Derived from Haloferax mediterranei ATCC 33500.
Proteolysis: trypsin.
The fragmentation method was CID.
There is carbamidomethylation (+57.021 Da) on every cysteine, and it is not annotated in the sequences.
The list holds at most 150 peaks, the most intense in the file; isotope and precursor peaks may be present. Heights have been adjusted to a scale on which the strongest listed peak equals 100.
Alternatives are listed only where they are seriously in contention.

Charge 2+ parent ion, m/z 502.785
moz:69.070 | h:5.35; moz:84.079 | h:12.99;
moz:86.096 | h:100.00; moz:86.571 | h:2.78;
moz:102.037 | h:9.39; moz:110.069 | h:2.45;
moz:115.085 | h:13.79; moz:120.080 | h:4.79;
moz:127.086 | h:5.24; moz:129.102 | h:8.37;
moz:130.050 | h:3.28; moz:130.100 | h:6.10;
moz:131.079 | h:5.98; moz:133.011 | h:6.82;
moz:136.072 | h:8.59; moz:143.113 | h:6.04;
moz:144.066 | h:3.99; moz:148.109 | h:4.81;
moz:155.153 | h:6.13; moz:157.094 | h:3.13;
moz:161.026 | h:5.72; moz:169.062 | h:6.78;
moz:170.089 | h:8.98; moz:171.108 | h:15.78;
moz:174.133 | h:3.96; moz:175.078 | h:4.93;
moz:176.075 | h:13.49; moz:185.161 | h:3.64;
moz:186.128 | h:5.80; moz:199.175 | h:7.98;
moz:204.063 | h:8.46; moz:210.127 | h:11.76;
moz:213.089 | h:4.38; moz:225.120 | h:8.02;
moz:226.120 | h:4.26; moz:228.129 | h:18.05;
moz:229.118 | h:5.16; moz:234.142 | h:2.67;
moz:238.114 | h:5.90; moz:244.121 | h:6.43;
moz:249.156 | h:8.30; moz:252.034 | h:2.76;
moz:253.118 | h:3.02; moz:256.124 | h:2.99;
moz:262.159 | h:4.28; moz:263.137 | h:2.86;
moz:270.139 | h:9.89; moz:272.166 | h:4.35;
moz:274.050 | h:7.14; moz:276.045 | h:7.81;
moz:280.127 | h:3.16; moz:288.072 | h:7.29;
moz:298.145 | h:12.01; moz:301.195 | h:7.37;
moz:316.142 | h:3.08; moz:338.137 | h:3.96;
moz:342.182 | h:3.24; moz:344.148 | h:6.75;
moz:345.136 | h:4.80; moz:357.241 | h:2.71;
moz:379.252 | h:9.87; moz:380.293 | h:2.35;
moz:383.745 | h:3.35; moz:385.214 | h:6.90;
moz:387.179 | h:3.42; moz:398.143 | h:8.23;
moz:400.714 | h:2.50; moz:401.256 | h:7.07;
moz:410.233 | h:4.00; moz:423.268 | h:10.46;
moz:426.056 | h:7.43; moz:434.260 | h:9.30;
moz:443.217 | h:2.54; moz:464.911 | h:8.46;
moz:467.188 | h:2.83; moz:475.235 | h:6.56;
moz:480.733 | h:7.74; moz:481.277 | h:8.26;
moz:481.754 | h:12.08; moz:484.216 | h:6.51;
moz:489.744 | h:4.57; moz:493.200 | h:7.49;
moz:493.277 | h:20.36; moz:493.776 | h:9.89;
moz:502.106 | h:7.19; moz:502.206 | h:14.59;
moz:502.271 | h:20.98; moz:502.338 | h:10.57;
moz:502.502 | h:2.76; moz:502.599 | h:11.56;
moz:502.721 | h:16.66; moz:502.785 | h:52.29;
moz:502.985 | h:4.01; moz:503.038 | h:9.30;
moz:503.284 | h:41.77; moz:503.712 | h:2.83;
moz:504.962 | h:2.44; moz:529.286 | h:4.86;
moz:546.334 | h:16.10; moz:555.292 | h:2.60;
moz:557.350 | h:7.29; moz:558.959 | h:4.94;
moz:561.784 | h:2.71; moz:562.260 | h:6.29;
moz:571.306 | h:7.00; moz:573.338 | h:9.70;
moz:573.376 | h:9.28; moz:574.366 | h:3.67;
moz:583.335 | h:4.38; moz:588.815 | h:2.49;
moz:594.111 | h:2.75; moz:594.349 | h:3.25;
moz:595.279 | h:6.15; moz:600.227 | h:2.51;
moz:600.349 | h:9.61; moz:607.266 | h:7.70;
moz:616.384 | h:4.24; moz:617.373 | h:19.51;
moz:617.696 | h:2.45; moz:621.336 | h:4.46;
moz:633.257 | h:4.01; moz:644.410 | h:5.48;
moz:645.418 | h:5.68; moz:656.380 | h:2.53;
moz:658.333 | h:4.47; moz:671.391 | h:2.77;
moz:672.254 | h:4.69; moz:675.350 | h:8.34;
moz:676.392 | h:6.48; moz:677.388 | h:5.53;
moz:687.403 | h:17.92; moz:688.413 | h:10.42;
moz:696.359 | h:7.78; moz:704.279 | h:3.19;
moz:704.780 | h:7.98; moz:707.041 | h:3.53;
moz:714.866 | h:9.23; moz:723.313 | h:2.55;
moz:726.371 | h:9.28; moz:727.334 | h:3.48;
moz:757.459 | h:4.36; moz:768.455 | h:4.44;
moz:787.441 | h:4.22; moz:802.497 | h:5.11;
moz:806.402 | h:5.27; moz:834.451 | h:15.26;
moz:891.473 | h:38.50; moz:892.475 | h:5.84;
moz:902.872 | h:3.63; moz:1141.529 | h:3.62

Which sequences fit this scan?
IGGTELSISK (prob. 99%)

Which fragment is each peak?
84.079 is imm K-NH3, 86.096 is imm L/I, 129.102 is y1-H2O, 210.127 is b3-H2O, 228.129 is b3, 234.142 is y2, 345.136 is internal-GGTE, 434.260 is y4, 502.785 is precursor^2, 503.284 is precursor^2 isotope, 571.306 is b6, 658.333 is b7, 676.392 is y6, 834.451 is y8, 891.473 is y9, 892.475 is y9 isotope

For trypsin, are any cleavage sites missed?
No missed cleavages.

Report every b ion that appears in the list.
b3, b6 and b7.